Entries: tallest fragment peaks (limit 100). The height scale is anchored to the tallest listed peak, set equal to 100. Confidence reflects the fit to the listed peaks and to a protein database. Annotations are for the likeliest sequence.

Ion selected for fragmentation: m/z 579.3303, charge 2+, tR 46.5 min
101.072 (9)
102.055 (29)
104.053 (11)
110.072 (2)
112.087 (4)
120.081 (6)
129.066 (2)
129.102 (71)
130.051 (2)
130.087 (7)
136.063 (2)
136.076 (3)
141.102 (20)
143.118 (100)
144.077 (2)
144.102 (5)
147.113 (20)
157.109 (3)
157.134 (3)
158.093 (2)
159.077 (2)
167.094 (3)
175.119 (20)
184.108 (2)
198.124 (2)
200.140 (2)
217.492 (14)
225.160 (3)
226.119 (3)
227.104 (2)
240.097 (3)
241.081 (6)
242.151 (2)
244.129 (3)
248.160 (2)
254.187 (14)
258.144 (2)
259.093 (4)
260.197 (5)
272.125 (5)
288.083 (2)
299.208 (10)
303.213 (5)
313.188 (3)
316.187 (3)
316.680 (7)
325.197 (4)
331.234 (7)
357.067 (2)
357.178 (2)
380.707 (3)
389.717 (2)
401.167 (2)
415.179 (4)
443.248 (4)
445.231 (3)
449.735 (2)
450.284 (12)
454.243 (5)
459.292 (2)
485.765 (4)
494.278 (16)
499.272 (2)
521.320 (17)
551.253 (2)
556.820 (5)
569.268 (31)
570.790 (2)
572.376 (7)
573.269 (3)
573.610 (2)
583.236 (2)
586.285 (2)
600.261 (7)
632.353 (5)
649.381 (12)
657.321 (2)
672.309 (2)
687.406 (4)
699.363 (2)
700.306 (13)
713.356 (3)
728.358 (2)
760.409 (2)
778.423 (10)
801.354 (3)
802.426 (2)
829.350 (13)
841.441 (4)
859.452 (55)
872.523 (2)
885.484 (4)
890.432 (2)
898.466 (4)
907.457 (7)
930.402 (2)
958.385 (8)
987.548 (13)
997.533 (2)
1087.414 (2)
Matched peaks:
101.072,immonium Q
129.102,y1-H2O
130.087,y1-NH3
143.118,a1
147.113,y1
260.197,y2
288.083,int(GDD)
299.208,b2
313.188,int(LQA)
331.234,y3
357.178,int(DLQ)
401.167,int(GDDL)
449.735,b8^2
459.292,y4
485.765,y9-NH3^2
494.278,y9^2
572.376,y5
586.285,b5
687.406,y6
699.363,b6
802.426,y7
841.441,y8-H2O
859.452,y8
898.466,b8
987.548,y9
Best hit: [+57.0215]-LKGDDLQAIK
Probability correct: 85%
Could also be: none of these (15%)
Modifications: carbamidomethylation on the N-terminus
Molecular formula: C50H88N14O17
Backbone bonds with an ion: 9 of 9
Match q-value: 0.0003
Observed mass: 1156.646 Da
Stretches of unproven order: none

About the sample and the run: The sample analysed here came from Homo sapiens. Sample conditions: material: CD4+ T helper cells (TH0 culture); treatment: UV crosslinking; extract: oligo-dT RNA interactome capture eluate, RNase treated. Enzyme: trypsin. Run on Q Exactive HF, fragmented with HCD.